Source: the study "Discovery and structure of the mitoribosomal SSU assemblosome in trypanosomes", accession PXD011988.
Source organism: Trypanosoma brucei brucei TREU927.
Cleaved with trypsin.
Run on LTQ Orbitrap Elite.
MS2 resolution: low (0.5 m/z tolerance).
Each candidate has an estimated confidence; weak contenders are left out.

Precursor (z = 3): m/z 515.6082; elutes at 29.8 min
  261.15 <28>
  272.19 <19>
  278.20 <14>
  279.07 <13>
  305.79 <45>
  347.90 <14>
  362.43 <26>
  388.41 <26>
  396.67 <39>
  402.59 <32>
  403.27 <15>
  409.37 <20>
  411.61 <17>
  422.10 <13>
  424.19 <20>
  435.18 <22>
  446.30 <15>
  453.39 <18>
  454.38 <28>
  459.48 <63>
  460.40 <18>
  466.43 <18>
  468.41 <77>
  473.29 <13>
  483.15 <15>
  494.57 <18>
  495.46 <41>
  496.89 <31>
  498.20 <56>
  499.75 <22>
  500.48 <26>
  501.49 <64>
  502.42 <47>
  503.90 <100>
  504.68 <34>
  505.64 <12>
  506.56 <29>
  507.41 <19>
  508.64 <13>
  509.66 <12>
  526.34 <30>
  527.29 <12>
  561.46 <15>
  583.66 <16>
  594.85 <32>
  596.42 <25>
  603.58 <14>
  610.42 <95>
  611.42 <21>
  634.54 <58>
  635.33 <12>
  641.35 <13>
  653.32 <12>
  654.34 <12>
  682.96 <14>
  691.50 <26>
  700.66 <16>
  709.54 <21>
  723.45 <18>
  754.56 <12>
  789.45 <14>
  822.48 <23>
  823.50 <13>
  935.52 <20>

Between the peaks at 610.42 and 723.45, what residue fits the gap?
The residue mass of leucine or isoleucine (L/I) is 113.08, which matches the gap of 113.03.

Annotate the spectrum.
610.42,y(5)
468.41,b(8)²⁺
459.48,b(8)-H2O²⁺
634.54,y(11)²⁺
305.79,y(5)²⁺
261.15,y(2)
362.43,y(6)²⁺
822.48,b(7)
611.42,y(5) M+1
935.52,b(8)
424.19,y(3)
723.45,y(6)
446.30,y(8)²⁺
561.46,b(10)²⁺
278.20,b(2)
823.50,b(7) M+1
654.34,b(5)

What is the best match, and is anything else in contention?
YNTKFPALVSYNK (0.99)